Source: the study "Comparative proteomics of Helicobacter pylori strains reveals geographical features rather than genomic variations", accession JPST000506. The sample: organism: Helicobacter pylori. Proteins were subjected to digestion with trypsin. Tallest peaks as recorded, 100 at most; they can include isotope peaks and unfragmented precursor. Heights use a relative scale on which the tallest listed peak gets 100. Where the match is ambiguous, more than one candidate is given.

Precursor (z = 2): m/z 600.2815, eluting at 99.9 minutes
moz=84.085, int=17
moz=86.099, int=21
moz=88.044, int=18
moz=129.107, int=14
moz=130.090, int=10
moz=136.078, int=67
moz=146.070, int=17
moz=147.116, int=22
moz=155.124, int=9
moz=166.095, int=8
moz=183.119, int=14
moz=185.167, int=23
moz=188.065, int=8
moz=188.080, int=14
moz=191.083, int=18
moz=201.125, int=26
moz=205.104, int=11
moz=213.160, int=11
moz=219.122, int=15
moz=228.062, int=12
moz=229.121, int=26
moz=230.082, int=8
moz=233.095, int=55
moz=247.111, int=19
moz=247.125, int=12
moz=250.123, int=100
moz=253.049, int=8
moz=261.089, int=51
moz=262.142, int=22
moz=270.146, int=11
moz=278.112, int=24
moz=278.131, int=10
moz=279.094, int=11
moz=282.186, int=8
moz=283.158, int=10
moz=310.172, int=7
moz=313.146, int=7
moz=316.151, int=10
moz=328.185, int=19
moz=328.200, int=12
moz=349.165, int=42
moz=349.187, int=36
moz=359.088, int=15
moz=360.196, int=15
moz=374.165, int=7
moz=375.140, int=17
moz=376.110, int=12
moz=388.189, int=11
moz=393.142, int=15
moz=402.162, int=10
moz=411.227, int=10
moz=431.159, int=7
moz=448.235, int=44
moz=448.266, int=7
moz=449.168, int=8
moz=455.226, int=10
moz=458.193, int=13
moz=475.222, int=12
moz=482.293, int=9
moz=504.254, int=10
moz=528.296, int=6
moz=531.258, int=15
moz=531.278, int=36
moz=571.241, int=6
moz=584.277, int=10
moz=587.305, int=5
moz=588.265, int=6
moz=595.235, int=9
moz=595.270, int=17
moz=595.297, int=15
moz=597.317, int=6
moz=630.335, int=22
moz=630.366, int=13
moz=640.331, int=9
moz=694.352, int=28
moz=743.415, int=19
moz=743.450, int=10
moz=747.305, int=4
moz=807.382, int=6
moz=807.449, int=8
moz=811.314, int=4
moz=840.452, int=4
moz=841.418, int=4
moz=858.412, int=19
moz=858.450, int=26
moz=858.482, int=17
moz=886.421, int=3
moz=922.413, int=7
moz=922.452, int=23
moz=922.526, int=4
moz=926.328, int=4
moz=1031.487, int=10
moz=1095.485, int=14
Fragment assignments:
mz,ion
147.116,y1 +K
262.142,y2 +D
349.165,y3 +S
448.235,y4 +V
595.270,y5 +M(ox)
694.352,y6 +V
922.452,y8 +DL
278.112,b2 +NY
393.142,b3 +D
531.278,y5-CH4SO
858.450,y8-CH4SO
261.089,b2-NH3
376.110,b3-NH3
588.265,b5-NH3
250.123,a2
328.185,internal-DLV
360.196,internal-LVM(ox)
449.168,internal-M(ox)VSD
475.222,internal-DLVM(ox)
136.078,imm(Y)
Match: NYDLVM(ox)VSDK, high, 99%
Molecular formula: C51H82N12O19S
Calculated mass: 1198.5540 Da
Mass error: -4.6 ppm
Residues whose order the peaks leave open: N1-Y2